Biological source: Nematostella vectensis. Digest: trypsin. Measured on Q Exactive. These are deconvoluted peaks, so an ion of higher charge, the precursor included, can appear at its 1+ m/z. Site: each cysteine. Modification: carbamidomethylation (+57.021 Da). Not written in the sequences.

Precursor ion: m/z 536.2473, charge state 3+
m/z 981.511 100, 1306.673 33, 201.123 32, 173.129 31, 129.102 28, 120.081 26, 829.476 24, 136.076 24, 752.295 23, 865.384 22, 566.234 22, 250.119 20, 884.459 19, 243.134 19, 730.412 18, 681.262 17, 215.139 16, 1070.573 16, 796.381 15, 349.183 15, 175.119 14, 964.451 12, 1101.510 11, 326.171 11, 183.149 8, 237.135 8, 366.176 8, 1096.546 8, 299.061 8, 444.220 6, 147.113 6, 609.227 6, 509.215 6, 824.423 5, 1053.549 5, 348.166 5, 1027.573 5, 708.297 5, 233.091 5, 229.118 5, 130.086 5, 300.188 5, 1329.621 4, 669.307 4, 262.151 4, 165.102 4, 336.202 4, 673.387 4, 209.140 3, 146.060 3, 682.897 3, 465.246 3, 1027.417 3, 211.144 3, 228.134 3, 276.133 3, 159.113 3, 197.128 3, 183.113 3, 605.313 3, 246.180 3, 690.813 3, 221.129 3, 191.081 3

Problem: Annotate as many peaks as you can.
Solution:
175.119	y1 +R
262.151	y2 +S
349.183	y3 +S
509.215	y4 +C
566.234	y5 +G
681.262	y6 +D
752.295	y7 +A
865.384	y8 +L
964.451	y9 +V
1101.510	y10 +H
1329.621	y12 +EV
708.297	b13-NH3++
250.119	a2
336.202	VHV internal
348.166	EVH-H2O internal
366.176	EVH internal
465.246	EVHV internal
136.076	imm Y

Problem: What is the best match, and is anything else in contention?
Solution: NYEVHVLADGCSSR, 0.99

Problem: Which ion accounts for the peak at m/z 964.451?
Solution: The ion y9 accounts for m/z 964.451: the last 9 residues (VLADGCSSR), charge 1+.

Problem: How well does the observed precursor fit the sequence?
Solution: The expected m/z is 536.2475, making the error -0.3 ppm.

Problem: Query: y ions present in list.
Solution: y1, y2, y3, y4, y5, y6, y7, y8, y9, y10 and y12.